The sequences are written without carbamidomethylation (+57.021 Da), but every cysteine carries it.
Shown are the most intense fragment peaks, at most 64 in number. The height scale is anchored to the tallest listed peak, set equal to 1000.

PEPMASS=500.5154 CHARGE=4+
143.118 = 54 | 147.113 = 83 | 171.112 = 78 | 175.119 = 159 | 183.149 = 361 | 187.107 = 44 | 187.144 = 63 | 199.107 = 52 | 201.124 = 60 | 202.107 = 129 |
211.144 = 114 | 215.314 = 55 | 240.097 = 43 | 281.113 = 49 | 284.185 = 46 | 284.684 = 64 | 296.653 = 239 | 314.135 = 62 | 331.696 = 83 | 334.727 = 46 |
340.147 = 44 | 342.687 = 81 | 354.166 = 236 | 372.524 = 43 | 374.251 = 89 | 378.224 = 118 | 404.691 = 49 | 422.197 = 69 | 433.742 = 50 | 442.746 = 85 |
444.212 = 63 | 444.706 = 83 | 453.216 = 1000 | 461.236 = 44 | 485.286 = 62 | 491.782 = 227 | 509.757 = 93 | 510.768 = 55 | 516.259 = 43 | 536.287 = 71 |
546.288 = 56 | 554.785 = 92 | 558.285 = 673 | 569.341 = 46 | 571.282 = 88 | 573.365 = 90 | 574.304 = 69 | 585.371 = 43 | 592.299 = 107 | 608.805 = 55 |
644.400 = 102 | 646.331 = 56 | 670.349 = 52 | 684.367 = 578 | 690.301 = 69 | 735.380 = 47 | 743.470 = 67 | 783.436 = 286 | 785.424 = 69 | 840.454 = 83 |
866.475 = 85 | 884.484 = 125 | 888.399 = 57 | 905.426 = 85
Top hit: IGRIEDVTPIPTDCTRR
Chance of being right: 99%
Elemental formula: C83H143N27O28S
Monoisotopic mass: 1998.0317 Da
Explained intensity: 68%
Bonds covered: 11 of 16
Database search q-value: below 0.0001
Precursor neutral mass: 1998.032 Da
Peak identities:
175.119,y_1
592.299,y_4
296.653,y_4²⁺
354.166,y_5²⁺
404.691,y_6²⁺
905.426,y_7
453.216,y_7²⁺
509.757,y_8²⁺
558.285,y_9²⁺
372.524,y_9³⁺
608.805,y_10²⁺
171.112,b_2
569.341,b_5
684.367,b_6
342.687,b_6²⁺
783.436,b_7
884.484,b_8
442.746,b_8²⁺
690.301,y_5-NH3
888.399,y_7-NH3
444.212,y_7-H2O²⁺
444.706,y_7-NH3²⁺
866.475,b_8-H2O
433.742,b_8-H2O²⁺
143.118,a_2
183.149,int. PI-CO
199.107,int. TP
201.124,int. VT
211.144,int. PI
314.135,int. PTD

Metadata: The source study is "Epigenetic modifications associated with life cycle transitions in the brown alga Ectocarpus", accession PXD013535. Organism: Ectocarpus siliculosus. Experimental condition: strain: Ec32; material: histones from isolated nuclei; extract: acid-extracted histones, SDS-PAGE gel band, protease digest. Proteolysis: trypsin. The instrument in this experiment was Q Exactive HF-X; ions were fragmented by HCD.